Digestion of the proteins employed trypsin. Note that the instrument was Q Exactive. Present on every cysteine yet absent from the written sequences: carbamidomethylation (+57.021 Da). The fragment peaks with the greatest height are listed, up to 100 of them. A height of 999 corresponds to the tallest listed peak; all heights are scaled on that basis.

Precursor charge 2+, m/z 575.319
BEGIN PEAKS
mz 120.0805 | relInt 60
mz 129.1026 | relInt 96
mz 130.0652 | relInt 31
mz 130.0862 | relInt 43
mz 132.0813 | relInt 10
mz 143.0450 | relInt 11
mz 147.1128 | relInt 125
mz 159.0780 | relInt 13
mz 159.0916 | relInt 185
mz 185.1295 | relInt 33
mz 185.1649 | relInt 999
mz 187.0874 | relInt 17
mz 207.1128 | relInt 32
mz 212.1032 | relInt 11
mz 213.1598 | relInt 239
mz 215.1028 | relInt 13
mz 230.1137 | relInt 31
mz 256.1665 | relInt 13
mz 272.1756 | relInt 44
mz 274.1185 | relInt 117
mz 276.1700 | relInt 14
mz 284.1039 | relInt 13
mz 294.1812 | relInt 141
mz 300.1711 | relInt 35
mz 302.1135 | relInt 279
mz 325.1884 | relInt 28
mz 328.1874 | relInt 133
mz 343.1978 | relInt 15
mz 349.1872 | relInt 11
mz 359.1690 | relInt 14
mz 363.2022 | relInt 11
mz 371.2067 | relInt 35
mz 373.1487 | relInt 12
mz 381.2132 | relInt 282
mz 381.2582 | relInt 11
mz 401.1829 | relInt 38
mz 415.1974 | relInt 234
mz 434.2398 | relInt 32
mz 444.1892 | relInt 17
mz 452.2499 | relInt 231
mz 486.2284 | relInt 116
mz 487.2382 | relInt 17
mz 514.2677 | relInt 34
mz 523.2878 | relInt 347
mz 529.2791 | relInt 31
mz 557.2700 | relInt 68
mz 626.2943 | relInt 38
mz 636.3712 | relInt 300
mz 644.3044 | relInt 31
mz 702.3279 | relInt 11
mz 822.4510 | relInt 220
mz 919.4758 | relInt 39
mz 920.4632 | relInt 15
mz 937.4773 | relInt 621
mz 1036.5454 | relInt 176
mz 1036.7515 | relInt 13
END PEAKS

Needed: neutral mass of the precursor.
1148.623 Da, which is the difference m/z − 1.00728 multiplied by 2.

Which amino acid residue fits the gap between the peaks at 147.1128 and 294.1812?
A residue mass of 147.0684, that of phenylalanine (F), matches the observed gap of 147.0684.

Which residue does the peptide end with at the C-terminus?
K, lysine.

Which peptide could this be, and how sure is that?
  IVDWLAASFK | 99%

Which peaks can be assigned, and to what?
120.08 immonium F, 129.10 y1-H2O, 130.09 y1-NH3, 147.11 y1, 159.08 int. AS, 159.09 immonium W, 185.13 int. LA, 185.16 a2, 212.10 int. AAS-H2O, 213.16 b2, 215.10 int. VD, 230.11 int. AAS, 256.17 int. LAA, 272.18 int. WL-CO, 274.12 int. DW-CO, 276.17 y2-H2O, 294.18 y2, 300.17 int. WL, 302.11 int. DW, 328.19 b3, 343.20 int. LAAS, 363.20 y3-H2O, 371.21 int. WLA, 381.21 y3, 401.18 int. VDW, 415.20 int. DWL, 434.24 y4-H2O, 452.25 y4, 514.27 b4, 523.29 y5, 636.37 y6, 822.45 y7, 919.48 y8-H2O, 937.48 y8, 1036.55 y9